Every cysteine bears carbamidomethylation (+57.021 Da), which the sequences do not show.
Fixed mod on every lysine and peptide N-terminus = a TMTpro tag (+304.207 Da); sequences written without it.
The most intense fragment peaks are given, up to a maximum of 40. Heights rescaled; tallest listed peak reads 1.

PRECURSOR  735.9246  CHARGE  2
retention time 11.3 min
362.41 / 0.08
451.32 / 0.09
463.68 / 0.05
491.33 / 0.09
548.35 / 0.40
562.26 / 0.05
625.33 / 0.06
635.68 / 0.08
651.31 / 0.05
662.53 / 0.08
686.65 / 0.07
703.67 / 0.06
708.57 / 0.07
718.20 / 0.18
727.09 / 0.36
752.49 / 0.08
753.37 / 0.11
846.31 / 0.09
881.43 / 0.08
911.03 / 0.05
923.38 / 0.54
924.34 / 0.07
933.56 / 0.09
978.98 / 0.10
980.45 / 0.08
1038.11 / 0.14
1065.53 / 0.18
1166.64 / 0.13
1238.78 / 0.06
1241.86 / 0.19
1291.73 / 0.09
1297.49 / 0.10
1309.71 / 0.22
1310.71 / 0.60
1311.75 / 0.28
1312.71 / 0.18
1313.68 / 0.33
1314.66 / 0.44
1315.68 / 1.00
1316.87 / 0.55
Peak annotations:
451.32: y1
625.33: y3
753.37: y4
881.43: y5
980.45: y6
362.41: b1
491.33: b2
718.20: b4
846.31: b5
933.56: b6
562.26: a3
727.09: precursor-H2O++
First choice: GEVQQSSK 0.90
Formula: C50[13C]14H109N13[15N]4O21 | Monoisotopic mass: 1469.8335 Da | Share of listed intensity explained: 18% | Bond coverage: 7 of 7 | Protein: Cingulin (Cgn, P59242) | Species: Mus musculus

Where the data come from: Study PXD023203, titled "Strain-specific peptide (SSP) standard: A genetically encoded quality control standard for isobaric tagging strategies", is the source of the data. The sample was sourced from Mus musculus. The sample: material: liver; mixed channels: liver from 8 mouse strains (129S1/SvImJ, A/J, C57BL/6J, CAST/EiJ, NOD/ShiLtJ, NZO/HlLtJ, PWK/PhJ, WSB/EiJ). enzyme=trypsin. Peptides were fragmented with CID and the spectra were recorded on Orbitrap Eclipse. The fragment scans are low resolution (about ±0.5 m/z).